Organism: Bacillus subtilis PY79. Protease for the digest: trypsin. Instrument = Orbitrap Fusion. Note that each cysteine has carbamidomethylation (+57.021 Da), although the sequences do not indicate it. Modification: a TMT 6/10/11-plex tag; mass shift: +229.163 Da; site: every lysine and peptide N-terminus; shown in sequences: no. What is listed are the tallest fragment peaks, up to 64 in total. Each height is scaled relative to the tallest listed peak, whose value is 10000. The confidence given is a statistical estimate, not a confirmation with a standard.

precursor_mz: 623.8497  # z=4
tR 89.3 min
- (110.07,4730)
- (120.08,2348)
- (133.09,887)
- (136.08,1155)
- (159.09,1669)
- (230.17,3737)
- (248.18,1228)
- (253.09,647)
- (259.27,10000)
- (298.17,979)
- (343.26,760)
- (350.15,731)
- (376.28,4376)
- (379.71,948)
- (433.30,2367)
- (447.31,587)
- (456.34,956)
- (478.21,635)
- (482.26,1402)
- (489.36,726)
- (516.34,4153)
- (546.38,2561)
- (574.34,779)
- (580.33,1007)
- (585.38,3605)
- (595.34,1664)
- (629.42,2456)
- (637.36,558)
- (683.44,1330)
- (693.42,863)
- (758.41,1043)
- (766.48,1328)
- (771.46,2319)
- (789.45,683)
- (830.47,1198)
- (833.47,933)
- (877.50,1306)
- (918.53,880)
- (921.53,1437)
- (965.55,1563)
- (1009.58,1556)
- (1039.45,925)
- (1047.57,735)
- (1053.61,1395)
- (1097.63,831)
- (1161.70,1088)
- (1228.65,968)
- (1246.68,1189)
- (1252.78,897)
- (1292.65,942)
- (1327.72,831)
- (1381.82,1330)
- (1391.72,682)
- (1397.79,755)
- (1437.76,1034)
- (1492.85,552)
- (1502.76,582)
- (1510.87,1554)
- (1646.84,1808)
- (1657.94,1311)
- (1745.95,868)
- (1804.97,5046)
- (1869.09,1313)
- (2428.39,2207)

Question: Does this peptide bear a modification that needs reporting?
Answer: Yes, specifically oxidation on M8.

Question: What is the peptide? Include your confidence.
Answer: {"LIEWFEEM(+15.99)KEHGIK": 0.99}

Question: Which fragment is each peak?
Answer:
110.07  H immonium
120.08  F immonium
159.09  W immonium
230.17  whole tag
343.26  b1
376.28  y1
456.34  b2
489.36  y2
546.38  y3
585.38  b3
683.44  y4
771.46  b4
918.53  b5
1047.57  b6
1252.78  y7-CH4SO
1381.82  y8-CH4SO
1510.87  y9-CH4SO
1657.94  y10-CH4SO
1745.95  b10-CH4SO

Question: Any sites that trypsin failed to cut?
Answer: 1, on the C-terminal side of K9.

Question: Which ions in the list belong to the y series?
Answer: y1, y2, y3 and y4.

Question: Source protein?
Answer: Probable phosphatase YqeG (yqeG, P54452), residues 51 to 64.

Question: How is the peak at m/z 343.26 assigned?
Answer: That's b1 at m/z 343.26, in other words the first residue (L), charge 1+.